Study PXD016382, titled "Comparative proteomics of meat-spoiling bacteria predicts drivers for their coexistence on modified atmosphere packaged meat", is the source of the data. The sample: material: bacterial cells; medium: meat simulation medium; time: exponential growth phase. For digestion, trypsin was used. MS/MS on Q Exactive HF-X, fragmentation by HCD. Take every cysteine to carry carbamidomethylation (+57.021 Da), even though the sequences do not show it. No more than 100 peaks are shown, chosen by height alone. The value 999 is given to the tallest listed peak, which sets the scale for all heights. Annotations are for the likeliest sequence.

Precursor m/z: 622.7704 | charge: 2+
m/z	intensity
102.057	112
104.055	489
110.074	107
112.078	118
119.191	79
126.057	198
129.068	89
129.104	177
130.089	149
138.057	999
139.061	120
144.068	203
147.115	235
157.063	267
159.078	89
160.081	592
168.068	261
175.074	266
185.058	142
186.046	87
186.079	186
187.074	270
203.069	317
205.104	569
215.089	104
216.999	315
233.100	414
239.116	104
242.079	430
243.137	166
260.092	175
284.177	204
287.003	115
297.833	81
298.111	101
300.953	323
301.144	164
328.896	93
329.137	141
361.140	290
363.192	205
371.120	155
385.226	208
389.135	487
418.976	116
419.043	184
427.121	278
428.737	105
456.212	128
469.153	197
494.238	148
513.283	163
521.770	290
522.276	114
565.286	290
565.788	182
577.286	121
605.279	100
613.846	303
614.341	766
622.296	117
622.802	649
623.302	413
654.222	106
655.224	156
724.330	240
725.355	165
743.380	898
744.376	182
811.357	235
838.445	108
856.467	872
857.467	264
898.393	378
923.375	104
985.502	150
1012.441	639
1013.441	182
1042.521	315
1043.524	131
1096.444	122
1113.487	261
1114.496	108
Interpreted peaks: 147.115 y1 +K, 363.192 y3 +TD, 494.238 y4 +M, 724.330 y6 +TE, 811.357 y7 +S, 898.393 y8 +S, 1012.441 y9 +N, 1113.487 y10 +T, 233.100 b2 +MT, 129.104 y1-H2O, 130.089 y1-NH3, 215.089 b2-H2O, 329.137 b3-H2O, 205.104 a2, 102.057 immonium E, 104.055 immonium M, 1013.441 y9 iso1, 1114.496 y10 iso1
Sequences that fit:
1. MTNSSTEMTDK (confidence 99%)
Mods: none
Chemical formula: C47H81N13O22S2
Monoisotopic mass: 1243.5061 Da
Error: +16.2 ppm
Share of listed intensity explained: 23%
Cleavages seen: 8 of 10
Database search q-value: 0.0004
Precursor neutral mass: 1243.526 Da